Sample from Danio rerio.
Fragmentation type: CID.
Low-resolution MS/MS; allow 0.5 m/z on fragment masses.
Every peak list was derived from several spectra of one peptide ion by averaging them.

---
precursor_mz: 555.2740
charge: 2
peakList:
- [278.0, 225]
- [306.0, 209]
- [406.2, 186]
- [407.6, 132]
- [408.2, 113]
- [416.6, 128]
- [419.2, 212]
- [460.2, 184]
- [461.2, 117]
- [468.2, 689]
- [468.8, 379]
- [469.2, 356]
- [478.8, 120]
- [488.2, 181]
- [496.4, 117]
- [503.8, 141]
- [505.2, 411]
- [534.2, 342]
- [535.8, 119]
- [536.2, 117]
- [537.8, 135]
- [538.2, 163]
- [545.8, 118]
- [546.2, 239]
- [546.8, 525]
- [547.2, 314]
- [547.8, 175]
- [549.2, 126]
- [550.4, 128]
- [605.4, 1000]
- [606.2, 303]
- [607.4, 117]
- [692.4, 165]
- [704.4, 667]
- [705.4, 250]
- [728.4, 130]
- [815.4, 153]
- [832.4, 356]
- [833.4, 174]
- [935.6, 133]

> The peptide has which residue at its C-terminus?
R, that is, arginine.

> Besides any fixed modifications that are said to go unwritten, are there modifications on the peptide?
No reportable modification.

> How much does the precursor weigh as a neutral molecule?
The expression (m/z − 1.00728) × 2 evaluates to 1108.533 Da.

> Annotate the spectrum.
m/z 278.0: b2
m/z 306.0: y2
m/z 406.2: b3
m/z 416.6: y7++
m/z 419.2: y3
m/z 488.2: b4-NH3
m/z 505.2: b4
m/z 534.2: y4
m/z 546.2: prec-H2O++
m/z 547.2: prec-NH3++
m/z 605.4: y5
m/z 704.4: y6
m/z 705.4: y6 isotope
m/z 815.4: y7-NH3
m/z 832.4: y7
m/z 833.4: y7 isotope

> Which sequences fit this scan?
YNQVADIMR
Estimated probability: 0.99

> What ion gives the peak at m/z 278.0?
That's b2 at m/z 278.0, in other words the first 2 residues (YN), charge 1+.

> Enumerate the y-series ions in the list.
y2, y3, y4, y5, y6 and y7.

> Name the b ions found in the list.
b2, b3 and b4.

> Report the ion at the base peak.
m/z 605.4 is identified as y5, representing the last 5 residues (ADIMR), charge 1+.